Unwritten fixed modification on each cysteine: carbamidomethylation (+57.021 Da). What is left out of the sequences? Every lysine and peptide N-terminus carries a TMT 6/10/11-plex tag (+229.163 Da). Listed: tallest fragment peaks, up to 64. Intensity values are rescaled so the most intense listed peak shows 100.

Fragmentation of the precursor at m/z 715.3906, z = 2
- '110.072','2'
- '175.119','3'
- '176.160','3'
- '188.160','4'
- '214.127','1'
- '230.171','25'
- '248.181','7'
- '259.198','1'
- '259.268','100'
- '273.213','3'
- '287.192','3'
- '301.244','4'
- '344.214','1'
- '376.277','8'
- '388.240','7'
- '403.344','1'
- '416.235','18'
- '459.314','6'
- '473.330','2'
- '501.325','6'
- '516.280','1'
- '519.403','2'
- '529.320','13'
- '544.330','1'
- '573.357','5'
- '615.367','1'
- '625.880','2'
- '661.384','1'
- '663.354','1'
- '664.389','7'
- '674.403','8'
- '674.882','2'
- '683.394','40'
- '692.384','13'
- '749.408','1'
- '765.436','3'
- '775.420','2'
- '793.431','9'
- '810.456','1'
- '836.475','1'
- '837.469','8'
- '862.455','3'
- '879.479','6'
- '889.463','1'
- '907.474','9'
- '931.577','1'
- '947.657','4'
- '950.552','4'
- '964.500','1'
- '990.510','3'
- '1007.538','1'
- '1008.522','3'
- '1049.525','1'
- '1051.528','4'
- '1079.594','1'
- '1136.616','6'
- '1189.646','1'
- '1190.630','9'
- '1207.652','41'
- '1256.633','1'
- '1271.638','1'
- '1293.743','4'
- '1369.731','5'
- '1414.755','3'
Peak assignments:
- 230.171: intact tag
- 259.198: a1
- 287.192: b1
- 376.277: y1
- 388.240: a2
- 416.235: b2
- 459.314: y2-CH4SO
- 501.325: a3
- 529.320: b3
- 573.357: y3-CH4SO
- 664.389: a4
- 674.403: y4-CH4SO
- 683.394: prec-CH4SO++
- 692.384: b4
- 765.436: a5
- 775.420: b5-H2O
- 793.431: b5
- 837.469: y5-CH4SO
- 879.479: a6
- 889.463: b6-H2O
- 907.474: b6
- 950.552: y6-CH4SO
- 990.510: b7-CH4SO
- 1079.594: y7-CH4SO
Best candidate: GELYTNM[Oxidation]K
Confidence: secure
Precursor mass error: -1.5 ppm; Explained intensity: 46%; Cleavages seen: 7 of 7; Protein: Foldase protein PrsA (prsA, P24327); Residues the ladder does not order: none

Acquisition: Source species: Bacillus subtilis PY79. Sample details: strain: PY79; material: mature spores; extract: high pH reversed-phase peptide fraction; fraction: 4. Cleaved with trypsin. The data come from Orbitrap Fusion.